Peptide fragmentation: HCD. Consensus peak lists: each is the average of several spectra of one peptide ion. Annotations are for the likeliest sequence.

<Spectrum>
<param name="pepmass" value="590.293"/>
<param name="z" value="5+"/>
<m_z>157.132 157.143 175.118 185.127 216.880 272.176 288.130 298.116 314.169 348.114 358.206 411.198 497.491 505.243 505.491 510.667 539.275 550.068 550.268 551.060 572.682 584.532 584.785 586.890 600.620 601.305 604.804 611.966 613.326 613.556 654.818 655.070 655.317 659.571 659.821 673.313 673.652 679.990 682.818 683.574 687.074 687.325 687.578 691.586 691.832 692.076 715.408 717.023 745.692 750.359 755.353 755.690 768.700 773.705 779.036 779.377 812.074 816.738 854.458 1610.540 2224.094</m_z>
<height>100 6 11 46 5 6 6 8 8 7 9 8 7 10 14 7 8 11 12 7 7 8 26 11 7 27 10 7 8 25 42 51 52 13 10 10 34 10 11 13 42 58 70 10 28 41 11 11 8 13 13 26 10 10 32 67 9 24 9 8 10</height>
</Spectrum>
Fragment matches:
m/z 175.118: y1
m/z 715.408: y6
m/z 358.206: y6^2
m/z 611.966: y14^3
m/z 717.023: y16^3
m/z 755.353: y17^3
m/z 779.036: y18^3
m/z 816.738: y19^3
m/z 185.127: b2
m/z 314.169: b3
m/z 613.326: b5
m/z 157.132: a2
m/z 586.890: parent-NH3^5
m/z 755.690: y17^3 13C
m/z 779.377: y18^3 13C
Best hit: ALEWLADIW(ox)WDDK(ox)K(ox)HYNPSLKDR [30%]; alternatively ALEWLADIWW(ox)DDK(ox)K(ox)HYNPSLKDR [30%]; alternatively ALEWLADIWWDDK(ox)K(ox)H(ox)YNPSLKDR [15%]; alternatively ALEW(ox)LADIWWDDK(ox)K(ox)HYNPSLKDR [10%]
These differ only in where the modification sits.